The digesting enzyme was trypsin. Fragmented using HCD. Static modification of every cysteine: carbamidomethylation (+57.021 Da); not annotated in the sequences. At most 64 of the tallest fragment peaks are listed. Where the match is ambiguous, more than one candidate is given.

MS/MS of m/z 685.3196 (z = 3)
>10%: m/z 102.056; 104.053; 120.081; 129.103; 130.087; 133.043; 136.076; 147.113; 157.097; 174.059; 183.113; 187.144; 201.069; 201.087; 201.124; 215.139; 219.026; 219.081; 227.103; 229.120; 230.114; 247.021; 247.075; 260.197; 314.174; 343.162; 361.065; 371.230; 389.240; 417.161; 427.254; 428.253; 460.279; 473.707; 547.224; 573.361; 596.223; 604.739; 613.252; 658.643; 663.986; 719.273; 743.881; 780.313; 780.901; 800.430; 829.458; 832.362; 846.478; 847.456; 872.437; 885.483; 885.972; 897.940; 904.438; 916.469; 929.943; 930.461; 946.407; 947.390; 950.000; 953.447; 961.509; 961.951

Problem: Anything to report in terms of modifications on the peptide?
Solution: Yes - oxidation on M9.

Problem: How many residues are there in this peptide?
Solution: 17 residues in total.

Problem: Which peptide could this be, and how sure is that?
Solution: MDNSRDLNM[Oxidation]DCIIAEIK [almost certain]

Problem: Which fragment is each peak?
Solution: 102.056 [imm(E)] | 104.053 [imm(M)] | 129.103 [y1-H2O] | 130.087 [y1-NH3] | 133.043 [imm(C(cam))] | 147.113 [y1] | 201.087 [internal-AE] | 201.124 [internal-DL-CO] | 219.081 [a2] | 229.120 [internal-DL] | 247.075 [b2] | 260.197 [y2] | 314.174 [internal-IAE] | 343.162 [internal-DLN] | 371.230 [y3-H2O] | 389.240 [y3] | 427.254 [internal-IIAE] | 460.279 [y4] | 473.707 [b8++] | 547.224 [b9++] | 573.361 [y5] | 596.223 [b10-NH3++] | 604.739 [b10++] | 663.986 [precursor-CH4SO+++] | 719.273 [b6] | 829.458 [y7-NH3] | 832.362 [b7] | 846.478 [y7] | 872.437 [y15-CH4SO++] | 904.438 [y15++] | 946.407 [b8] | 953.447 [y16-NH3++] | 961.509 [y8] | 961.951 [y16++]

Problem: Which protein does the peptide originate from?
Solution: Keratin, type II cuticular Hb5 (KRT85, P78386), residues 280 to 296.